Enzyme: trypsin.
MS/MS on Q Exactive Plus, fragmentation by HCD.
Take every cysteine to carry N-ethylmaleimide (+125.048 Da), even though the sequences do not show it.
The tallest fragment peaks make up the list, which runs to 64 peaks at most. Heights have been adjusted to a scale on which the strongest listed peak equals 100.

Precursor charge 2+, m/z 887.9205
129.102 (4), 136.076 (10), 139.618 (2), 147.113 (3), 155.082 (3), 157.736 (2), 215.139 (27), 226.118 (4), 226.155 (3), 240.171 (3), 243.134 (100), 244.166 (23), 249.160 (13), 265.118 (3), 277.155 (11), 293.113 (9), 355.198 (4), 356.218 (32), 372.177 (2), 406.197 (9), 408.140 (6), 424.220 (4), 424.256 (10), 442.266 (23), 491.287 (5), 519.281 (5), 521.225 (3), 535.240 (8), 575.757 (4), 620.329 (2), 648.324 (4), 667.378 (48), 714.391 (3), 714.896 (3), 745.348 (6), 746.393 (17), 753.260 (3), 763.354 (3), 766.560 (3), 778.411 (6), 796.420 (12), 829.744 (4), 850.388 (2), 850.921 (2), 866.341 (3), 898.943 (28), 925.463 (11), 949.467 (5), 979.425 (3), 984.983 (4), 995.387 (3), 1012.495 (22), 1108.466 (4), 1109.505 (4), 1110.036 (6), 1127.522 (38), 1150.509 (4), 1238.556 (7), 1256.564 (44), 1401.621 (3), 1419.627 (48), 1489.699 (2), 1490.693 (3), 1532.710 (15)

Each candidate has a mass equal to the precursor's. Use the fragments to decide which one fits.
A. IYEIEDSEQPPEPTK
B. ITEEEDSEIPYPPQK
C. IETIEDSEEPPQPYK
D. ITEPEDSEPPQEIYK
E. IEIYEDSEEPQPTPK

Answer: E (IEIYEDSEEPQPTPK). Matched b and y ions per candidate: 13 for A, 2 for B, 3 for C, 2 for D and 19 for E.

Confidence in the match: 99%
Interpreted peaks: 243.13 -> b2+ | 1419.63 -> y12+ | 667.38 -> y6+ | 1256.56 -> y11+ | 1127.52 -> y10+ | 356.22 -> b3+ | 215.14 -> a2+ | 442.27 -> y4+ | 244.17 -> y2+ | 1012.50 -> y9+ | 1532.71 -> y13+ | 249.16 -> int. IY-CO | 796.42 -> y7+ | 277.16 -> int. IY | 925.46 -> y8+ | 136.08 -> immonium Y | 424.26 -> y4-H2O+ | 406.20 -> int. EIY | 293.11 -> int. YE | 535.24 -> int. EIYE | 1238.56 -> y11-H2O+ | 745.35 -> b6-H2O+ | 408.14 -> int. YED | 778.41 -> y7-H2O+ | 519.28 -> b4+ | 491.29 -> a4+ | 424.22 -> int. PQPT | 1108.47 -> b9+ | 226.12 -> int. PQ | 129.10 -> y1-H2O+ | 648.32 -> b5+ | 1109.51 -> y10-H2O+ | 521.23 -> int. IYED | 147.11 -> y1+ | 265.12 -> int. YE-CO | 1401.62 -> y12-H2O+ | 226.16 -> y2-H2O+ | 979.43 -> b8+ | 763.35 -> b6+ | 850.39 -> b7+ | 620.33 -> a5+